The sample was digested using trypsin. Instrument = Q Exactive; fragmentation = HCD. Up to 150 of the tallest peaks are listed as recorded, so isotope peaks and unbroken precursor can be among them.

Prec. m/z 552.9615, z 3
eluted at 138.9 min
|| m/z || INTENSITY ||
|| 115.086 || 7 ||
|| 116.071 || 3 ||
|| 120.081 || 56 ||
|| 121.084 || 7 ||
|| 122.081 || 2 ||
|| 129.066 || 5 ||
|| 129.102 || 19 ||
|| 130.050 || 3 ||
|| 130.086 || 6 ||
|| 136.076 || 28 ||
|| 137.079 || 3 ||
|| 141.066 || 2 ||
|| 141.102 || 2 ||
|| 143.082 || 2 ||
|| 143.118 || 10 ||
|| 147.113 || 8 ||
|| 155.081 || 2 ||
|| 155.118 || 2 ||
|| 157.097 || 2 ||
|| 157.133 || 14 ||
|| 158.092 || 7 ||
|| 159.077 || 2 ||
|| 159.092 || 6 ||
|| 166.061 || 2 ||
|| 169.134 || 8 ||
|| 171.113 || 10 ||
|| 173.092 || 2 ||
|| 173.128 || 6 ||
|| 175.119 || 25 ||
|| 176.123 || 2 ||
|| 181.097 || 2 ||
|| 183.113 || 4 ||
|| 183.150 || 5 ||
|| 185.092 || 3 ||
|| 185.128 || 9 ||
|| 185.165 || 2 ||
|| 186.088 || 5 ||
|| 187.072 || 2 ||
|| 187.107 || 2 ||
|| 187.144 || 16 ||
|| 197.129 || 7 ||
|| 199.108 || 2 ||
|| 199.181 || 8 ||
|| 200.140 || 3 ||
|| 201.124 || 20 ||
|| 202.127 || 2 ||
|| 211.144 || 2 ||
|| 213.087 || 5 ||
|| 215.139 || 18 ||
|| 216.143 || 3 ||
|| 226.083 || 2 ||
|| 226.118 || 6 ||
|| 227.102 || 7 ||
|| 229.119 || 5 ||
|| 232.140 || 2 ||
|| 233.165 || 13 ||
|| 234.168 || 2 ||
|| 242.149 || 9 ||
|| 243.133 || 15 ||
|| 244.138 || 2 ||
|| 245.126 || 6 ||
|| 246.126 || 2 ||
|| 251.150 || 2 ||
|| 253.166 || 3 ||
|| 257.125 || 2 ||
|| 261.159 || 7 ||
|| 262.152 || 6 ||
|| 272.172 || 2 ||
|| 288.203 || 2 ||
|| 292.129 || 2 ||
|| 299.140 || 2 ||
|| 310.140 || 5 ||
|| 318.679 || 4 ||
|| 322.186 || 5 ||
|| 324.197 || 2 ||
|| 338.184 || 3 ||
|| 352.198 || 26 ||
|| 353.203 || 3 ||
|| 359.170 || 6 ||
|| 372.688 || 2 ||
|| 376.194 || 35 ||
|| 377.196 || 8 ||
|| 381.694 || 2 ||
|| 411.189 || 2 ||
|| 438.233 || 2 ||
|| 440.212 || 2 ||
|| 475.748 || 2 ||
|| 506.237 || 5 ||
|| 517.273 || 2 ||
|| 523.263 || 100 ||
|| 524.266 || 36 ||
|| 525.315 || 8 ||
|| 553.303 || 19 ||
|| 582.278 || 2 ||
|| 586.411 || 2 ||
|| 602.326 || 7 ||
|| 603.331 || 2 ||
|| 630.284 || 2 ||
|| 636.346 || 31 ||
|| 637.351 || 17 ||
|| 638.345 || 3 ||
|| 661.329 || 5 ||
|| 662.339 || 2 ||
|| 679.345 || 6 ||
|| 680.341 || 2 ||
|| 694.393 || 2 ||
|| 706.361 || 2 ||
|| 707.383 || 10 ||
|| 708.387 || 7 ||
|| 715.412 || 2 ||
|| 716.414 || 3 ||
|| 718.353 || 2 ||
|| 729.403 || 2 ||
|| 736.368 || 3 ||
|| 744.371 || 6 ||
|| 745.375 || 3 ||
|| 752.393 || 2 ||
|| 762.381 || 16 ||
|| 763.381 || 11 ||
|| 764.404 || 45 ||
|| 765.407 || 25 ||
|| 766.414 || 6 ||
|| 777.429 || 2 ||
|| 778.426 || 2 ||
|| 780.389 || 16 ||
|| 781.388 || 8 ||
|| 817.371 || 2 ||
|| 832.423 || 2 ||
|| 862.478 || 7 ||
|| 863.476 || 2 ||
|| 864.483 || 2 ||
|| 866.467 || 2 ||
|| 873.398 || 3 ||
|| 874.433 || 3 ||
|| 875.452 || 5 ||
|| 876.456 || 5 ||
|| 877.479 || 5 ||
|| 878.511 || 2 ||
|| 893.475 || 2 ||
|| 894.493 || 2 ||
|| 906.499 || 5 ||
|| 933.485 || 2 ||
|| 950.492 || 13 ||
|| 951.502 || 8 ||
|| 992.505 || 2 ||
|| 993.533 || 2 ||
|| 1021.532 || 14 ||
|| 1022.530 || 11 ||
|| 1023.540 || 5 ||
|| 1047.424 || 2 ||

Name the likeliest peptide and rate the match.
TLHPETTLGALFNSR 99%

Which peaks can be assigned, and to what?
120.081 imm(F); 121.084 imm(F) 13C; 129.066 internal GA; 143.118 internal LG-CO; 157.133 internal AL-CO; 158.092 y1-NH3; 171.113 internal LG; 175.119 y1; 176.123 y1 13C; 185.128 internal AL; 187.144 a2; 197.129 b2-H2O; 199.108 internal PE-CO; 215.139 b2; 216.143 b2 13C; 227.102 internal PE; 233.165 internal LF-CO; 234.168 internal LF-CO 13C; 242.149 internal LGA; 245.126 y2-NH3; 251.150 internal LH; 261.159 internal LF; 262.152 y2; 318.679 y5^2; 352.198 b3; 353.203 b3 13C; 359.170 y3-NH3; 376.194 y3; 377.196 y3 13C; 381.694 b7-H2O^2; 438.233 b8-H2O^2; 475.748 b9^2; 506.237 y4-NH3; 523.263 y4; 524.266 y4 13C; 636.346 y5; 637.351 y5 13C; 661.329 b6-H2O; 679.345 b6; 707.383 y6; 708.387 y6 13C; 752.393 a7; 762.381 b7-H2O; 763.381 b7-H2O 13C; 764.404 y7; 765.407 y7 13C; 766.414 y7 13C2; 780.389 b7; 781.388 b7 13C; 893.475 b8; 950.492 b9; 951.502 b9 13C; 993.533 a10; 1021.532 b10; 1022.530 b10 13C; 1023.540 b10 13C2